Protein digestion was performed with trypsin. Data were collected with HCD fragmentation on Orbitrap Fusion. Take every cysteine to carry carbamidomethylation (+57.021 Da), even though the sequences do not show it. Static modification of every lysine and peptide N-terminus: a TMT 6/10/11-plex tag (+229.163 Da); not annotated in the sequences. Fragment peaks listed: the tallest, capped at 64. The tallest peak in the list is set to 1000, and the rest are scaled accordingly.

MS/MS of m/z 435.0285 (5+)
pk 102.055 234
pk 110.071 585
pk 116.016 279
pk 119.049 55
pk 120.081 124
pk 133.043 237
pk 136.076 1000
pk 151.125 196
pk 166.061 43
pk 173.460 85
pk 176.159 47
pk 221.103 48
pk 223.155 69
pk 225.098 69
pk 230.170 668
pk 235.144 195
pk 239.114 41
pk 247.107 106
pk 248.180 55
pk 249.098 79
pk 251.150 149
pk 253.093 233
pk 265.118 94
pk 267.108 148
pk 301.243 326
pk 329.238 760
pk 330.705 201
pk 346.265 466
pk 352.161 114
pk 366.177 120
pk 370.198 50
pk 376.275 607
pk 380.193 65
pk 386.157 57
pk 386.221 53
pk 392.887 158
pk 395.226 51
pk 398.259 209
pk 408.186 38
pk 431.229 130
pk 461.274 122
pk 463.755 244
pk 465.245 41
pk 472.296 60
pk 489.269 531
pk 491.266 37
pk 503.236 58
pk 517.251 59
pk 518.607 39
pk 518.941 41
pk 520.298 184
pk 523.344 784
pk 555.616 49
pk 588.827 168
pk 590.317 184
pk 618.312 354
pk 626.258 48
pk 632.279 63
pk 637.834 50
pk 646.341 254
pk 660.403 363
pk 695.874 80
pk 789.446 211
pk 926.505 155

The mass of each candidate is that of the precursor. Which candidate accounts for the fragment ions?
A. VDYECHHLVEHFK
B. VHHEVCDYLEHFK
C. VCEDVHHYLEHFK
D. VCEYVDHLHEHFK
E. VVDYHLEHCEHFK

Result: D, VCEYVDHLHEHFK.

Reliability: 99%
Interpreted peaks:
376.275 → y1
523.344 → y2
660.403 → y3
330.705 → y3++
789.446 → y4
395.226 → y4++
926.505 → y5
463.755 → y5++
520.298 → y6++
588.827 → y7++
392.887 → y7+++
646.341 → y8++
431.229 → y8+++
695.874 → y9++
518.607 → y10+++
329.238 → b1
489.269 → b2
618.312 → b3
386.221 → y4-H2O++
301.243 → a1
461.274 → a2
590.317 → a3
223.155 → internal-HL-CO
225.098 → internal-DH-CO
239.114 → internal-HE-CO
249.098 → internal-HE-H2O
251.150 → internal-HL
253.093 → internal-DH
267.108 → internal-HE
352.161 → internal-VDH
366.177 → internal-DHL
380.193 → internal-LHE
465.245 → internal-VDHL
503.236 → internal-DHLH
517.251 → internal-HLHE
102.055 → imm E
110.071 → imm H
120.081 → imm F
133.043 → imm C(cam)
136.076 → imm Y
230.170 → whole tag
518.941 → y10+++ M+1